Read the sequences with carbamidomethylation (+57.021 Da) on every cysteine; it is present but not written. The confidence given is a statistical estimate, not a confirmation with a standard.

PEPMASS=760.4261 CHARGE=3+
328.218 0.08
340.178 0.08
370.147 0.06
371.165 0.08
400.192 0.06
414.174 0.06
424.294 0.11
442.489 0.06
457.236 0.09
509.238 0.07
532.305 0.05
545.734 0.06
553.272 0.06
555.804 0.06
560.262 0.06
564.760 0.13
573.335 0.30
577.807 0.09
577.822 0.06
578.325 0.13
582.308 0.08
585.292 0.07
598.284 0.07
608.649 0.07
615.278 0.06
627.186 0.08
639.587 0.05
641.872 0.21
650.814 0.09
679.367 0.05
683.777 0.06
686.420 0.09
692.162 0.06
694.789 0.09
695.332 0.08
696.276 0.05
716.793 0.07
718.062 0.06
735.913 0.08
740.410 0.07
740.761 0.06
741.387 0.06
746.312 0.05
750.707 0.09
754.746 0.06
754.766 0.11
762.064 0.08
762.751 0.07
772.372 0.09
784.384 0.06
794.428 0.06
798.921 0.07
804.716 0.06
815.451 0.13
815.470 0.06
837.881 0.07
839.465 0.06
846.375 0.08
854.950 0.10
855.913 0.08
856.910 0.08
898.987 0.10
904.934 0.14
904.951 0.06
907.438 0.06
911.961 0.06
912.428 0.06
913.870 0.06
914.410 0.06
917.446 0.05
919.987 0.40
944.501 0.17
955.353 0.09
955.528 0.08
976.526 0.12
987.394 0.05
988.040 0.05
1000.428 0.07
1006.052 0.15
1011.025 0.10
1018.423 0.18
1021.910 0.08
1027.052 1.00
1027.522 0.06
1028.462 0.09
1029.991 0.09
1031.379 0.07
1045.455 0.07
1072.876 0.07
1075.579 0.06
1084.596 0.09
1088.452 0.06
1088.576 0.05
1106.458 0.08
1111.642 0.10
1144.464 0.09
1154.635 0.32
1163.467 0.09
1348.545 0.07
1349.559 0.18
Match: LITINQQWKPIEELQK(+43.01)VR (speculative)
Neutral mass: 2278.256 Da
Peak assignments:
b_3	328.218
int NQQ	371.165
int TINQ	457.236
y_4	573.335
y_9++	577.822
int PIEEL	582.308
y_10++	641.872
y_5	686.420
parent-NH3+++	754.746
b_7-NH3	794.428
y_6	815.470
y_14++	919.987
y_7	944.501
y_15++	976.526
y_16++	1027.052
y_9	1154.635

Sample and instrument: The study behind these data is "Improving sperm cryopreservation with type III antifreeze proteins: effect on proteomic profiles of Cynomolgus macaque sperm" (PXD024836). Sample conditions: organism: Macaca fascicularis; material: sperm. Digestion enzyme: trypsin. Mass spectrometer: timsTOF Pro.